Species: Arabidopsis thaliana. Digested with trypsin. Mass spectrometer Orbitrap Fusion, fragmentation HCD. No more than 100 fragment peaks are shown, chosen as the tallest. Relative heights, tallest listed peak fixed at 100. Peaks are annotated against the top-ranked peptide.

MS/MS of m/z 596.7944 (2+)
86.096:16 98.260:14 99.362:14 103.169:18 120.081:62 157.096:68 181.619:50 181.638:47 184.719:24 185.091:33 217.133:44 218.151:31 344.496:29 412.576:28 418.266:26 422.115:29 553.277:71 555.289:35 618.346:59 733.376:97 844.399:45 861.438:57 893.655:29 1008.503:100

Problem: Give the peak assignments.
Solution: {"218.151": "y2", "418.266": "y4", "618.346": "y6", "733.376": "y7", "861.438": "y8", "1008.503": "y9", "553.277": "y10(2+)", "185.091": "b2", "844.399": "y8-NH3", "157.096": "a2", "86.096": "imm L/I", "120.081": "imm F"}

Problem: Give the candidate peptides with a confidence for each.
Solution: SPFQDAESIAK (prob. 0.99)

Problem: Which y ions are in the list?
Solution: y2, y4, y6, y7, y8, y9 and y10.